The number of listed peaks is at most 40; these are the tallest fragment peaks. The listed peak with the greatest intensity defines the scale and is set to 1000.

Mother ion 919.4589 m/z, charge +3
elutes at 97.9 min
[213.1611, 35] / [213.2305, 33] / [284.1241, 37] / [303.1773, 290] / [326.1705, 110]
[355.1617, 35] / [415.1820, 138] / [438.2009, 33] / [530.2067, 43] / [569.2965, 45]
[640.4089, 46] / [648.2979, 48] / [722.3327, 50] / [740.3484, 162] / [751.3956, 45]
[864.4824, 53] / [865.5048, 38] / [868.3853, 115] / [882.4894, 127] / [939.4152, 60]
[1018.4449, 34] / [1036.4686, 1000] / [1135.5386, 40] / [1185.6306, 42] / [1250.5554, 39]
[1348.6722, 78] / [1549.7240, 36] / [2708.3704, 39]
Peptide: VLTPDAATLPIDPTTDVPAGYTEDQR
Confidence in the match: fairly high, 90%
Modifications: none | Calculated mass: 2755.3552 Da | Cleavages seen: 10 of 25 | Protein: Valine--tRNA ligase (valS, A0AAD3X5E4) | Measured neutral mass: 2755.355 Da | Residues whose order the peaks leave open: V1-L2, T3-L9, P10-D12, P13-T15, G20-Y21, T22-D24, Q25-R26
Annotation: {"y2": 303.1773, "y5": 648.2979, "y7": 868.3853, "y8": 939.4152, "y9": 1036.4686, "y10": 1135.5386, "y11": 1250.5554, "y14": 1549.7240, "b2": 213.1611, "b9": 882.4894, "y9-H2O": 1018.4449, "b8-H2O": 751.3956, "b9-H2O": 864.4824, "PDA internal": 284.1241, "PID internal": 326.1705, "PDAA internal": 355.1617, "DPTT internal": 415.1820, "PDAATL internal": 569.2965}

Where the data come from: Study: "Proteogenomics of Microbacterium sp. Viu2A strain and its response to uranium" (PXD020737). Organism of origin: Microbacterium sp. The sample: strain: Viu2A. Protease for the digest: trypsin. These spectra were measured on Q Exactive HF.